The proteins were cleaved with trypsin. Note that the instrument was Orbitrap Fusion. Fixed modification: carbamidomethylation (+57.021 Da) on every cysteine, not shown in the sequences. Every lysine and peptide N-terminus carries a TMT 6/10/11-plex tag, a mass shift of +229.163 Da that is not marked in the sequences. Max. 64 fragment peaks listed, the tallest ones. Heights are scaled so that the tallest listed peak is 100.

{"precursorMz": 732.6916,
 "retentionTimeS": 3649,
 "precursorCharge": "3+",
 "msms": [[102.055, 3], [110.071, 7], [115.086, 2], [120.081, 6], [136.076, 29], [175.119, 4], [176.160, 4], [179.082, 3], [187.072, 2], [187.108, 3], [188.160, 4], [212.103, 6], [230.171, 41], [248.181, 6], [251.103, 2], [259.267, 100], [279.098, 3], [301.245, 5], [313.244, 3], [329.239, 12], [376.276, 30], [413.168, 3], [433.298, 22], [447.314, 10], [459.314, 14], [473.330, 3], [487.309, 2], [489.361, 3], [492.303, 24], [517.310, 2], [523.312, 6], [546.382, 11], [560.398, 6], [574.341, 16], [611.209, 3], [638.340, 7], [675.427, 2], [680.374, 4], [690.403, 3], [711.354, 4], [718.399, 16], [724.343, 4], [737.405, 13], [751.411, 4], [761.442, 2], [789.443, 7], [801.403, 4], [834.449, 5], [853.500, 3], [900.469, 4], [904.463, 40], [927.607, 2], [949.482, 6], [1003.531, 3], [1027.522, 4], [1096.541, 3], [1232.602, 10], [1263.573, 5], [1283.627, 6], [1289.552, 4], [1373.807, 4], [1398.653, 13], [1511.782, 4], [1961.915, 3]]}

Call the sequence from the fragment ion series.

Precursor at m/z 732.6916 and 3+, hence neutral mass 2195.053 Da.

y series, read from the C-terminus, beginning at water plus a proton (19.018):
y1 376.276: +357.258 = K(+229.16)
y2 523.312: +147.036 = M(+15.99)
y3 638.340: +115.028 = D
y4 801.403: +163.063 = Y
From the last y ion to the intact peptide (MH+): 1394.66 = a gap, left open

b series, N-terminal end first, starting from the mass of a proton (1.007):
b1 329.239: +328.232 = V with the terminal +229.16
b2 492.303: +163.064 = Y
b4 718.399: +226.096 = a gap that could be E + P
b5 789.443: +71.044 = A
b6 904.463: +115.020 = D
b7 1003.531: +99.068 = V
b9 1232.602: +229.071 = a gap that could be D + N

Joining the ladders at b 1232.602 and y 801.403: 163.06 = Y

Reading, N- to C-terminus: VY(226.096 Da)ADV(229.071 Da)YYDM[Oxidation]K (unresolved stretches are given as masses).

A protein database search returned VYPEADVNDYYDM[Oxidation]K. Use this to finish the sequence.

226.096 = PE (calculated 226.095)
229.071 = ND (calculated 229.070)
The peptide's calculated mass is 2195.050 Da.

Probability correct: 99%
Ion assignments:
376.276,y1
523.312,y2
638.340,y3
801.403,y4
329.239,b1
492.303,b2
718.399,b4
789.443,b5
904.463,b6
1003.531,b7
1232.602,b9
459.314,y2-64
574.341,y3-64
737.405,y4-64
900.469,y5-64
301.245,a1
690.403,a4
761.442,a5
413.168,internal PEAD
102.055,immonium E
136.076,immonium Y
230.171,intact tag